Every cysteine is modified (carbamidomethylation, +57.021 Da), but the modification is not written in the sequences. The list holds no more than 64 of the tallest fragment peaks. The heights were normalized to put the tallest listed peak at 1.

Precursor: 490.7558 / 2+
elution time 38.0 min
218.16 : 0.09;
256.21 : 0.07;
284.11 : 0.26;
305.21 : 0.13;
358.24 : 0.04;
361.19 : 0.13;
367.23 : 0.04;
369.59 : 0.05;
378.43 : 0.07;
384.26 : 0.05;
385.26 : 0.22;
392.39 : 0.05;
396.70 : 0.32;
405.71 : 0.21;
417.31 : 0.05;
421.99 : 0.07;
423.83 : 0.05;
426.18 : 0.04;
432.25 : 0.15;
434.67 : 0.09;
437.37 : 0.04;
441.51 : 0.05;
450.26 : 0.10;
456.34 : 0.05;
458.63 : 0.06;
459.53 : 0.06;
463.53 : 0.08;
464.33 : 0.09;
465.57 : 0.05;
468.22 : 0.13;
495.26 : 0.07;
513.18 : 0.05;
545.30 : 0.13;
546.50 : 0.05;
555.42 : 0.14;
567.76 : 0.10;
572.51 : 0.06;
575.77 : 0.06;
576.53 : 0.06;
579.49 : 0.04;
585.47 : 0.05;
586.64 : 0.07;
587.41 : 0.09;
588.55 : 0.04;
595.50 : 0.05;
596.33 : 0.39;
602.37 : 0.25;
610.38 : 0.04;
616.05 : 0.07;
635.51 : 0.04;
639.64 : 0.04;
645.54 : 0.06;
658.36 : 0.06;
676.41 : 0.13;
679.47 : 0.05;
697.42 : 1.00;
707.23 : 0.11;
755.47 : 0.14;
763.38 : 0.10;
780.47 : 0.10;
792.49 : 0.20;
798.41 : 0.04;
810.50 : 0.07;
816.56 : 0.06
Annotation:
| m/z | ion |
|---|---|
| 218.16 | y2 +AK |
| 305.21 | y3 +S |
| 468.22 | y4 +Y |
| 596.33 | y5 +Q |
| 697.42 | y6 +T |
| 810.50 | y7 +L |
| 405.71 | y7++ |
| 284.11 | b3 +[Formyl]-AAL |
| 385.26 | b4 +T |
| 676.41 | b6 +QY |
| 763.38 | b7 +S |
| 450.26 | y4-H2O |
| 792.49 | y7-H2O |
| 396.70 | y7-H2O++ |
| 367.23 | b4-H2O |
| 495.26 | b5-H2O |
| 658.36 | b6-H2O |
| 256.21 | a3 |
Top candidate: [Formyl]-AALTQYSAK 0.90
Modifications: formylation on the N-terminus | Calculated monoisotopic mass: 979.4975 Da | Share of listed intensity explained: 52% | Neutral mass: 979.497 Da

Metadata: Species in the dataset: Mus musculus and Rattus norvegicus. The sample was digested using trypsin. Low-resolution MS/MS; allow 0.5 m/z on fragment masses.